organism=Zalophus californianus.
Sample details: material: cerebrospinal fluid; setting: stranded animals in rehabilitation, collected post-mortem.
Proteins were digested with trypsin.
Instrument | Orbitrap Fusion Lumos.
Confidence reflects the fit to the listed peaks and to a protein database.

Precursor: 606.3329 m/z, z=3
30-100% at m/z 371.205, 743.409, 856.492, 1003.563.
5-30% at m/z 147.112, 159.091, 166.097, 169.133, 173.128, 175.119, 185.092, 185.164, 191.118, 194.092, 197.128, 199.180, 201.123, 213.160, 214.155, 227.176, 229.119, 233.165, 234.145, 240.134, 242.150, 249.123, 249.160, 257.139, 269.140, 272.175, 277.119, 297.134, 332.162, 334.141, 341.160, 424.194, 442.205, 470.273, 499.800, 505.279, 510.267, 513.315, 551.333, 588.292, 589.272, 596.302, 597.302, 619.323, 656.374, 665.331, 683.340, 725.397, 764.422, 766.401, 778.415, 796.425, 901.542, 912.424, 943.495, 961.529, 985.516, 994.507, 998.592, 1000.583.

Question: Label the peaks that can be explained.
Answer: y1 (147.112), int(LS-CO) (173.128), int(LL-CO) (199.180), int(LS) (201.123), a2 (214.155), int(LL) (227.176), y2 (234.145), b2 (242.150), y3 (371.205), y4 (470.273), y5-H2O (551.333), b6-H2O (596.302), y6 (656.374), b7-H2O (683.340), y7-H2O (725.397), y7 (743.409), b8-H2O (796.425), y8 (856.492), b9-H2O (943.495), y9 (1003.563)

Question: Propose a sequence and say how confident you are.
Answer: QLLSDGSLFISSVVHSK (confidence 99%)

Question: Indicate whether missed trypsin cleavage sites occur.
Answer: No, none.

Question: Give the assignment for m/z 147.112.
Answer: That's y1 at m/z 147.112, in other words the last residue (K), charge 1+.

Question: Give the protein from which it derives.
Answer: Neogenin (NEO1, A0A6J2B787), residues 101 to 117.

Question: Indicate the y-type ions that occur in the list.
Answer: y1, y2, y3, y4, y6, y7, y8 and y9.